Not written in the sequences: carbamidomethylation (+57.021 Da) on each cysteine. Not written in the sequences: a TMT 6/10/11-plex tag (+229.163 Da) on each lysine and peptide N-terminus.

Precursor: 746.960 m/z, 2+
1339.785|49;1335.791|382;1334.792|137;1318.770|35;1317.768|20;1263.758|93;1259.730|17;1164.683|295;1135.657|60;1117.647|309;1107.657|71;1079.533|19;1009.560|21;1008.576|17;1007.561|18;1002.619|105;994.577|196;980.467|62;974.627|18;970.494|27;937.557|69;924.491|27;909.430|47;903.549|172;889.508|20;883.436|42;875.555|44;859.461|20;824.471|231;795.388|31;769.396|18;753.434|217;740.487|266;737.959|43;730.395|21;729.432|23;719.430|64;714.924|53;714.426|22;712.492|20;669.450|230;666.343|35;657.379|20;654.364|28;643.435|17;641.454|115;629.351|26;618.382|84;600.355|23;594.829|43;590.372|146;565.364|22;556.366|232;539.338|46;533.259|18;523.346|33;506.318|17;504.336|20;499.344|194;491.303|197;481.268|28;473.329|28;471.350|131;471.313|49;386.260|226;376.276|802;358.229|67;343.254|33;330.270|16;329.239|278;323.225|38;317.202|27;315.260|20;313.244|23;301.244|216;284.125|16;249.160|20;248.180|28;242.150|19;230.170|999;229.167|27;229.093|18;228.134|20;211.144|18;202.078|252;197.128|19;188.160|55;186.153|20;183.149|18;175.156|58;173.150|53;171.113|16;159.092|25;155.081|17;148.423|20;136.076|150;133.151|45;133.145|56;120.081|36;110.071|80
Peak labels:
y1 +K	376.276
y2 +D	491.303
y3 +V	590.372
y4 +Y	753.434
y5 +A	824.471
y6 +L	937.557
y7 +G	994.577
y8 +L	1107.657
y9 +G	1164.683
b1 +V	329.239
b2 +G	386.260
b3 +L	499.344
b4 +G	556.366
b5 +L	669.450
b6 +A	740.487
b7 +Y	903.549
b8 +V	1002.619
b9 +D	1117.647
a1	301.244
a3	471.350
a5	641.454
a6	712.492
a7	875.555
a8	974.627
precursor-H2O²⁺	737.959
internal GL	171.113
internal GLG	228.134
internal GLA	242.150
imm(Y)	136.076
intact tag	230.170
ID: VGLGLAYVDK
Assignment confidence: 99%
Runners-up: none
Mods: only the fixed ones
Chemical formula: C64[13C]8H119N13[15N]2O18
Cleavages seen: 9 of 9
Stretches of unproven order: none

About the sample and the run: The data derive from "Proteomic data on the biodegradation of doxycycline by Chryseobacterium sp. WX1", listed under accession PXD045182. This sample is of Chryseobacterium sp. P567 origin. Experimental condition: strain: WX1; material: cells; time: 24 h; medium: doxycycline degradation medium. The protease here was trypsin. Mass spectrometer: Orbitrap Exploris 480. Fragmentation method: HCD.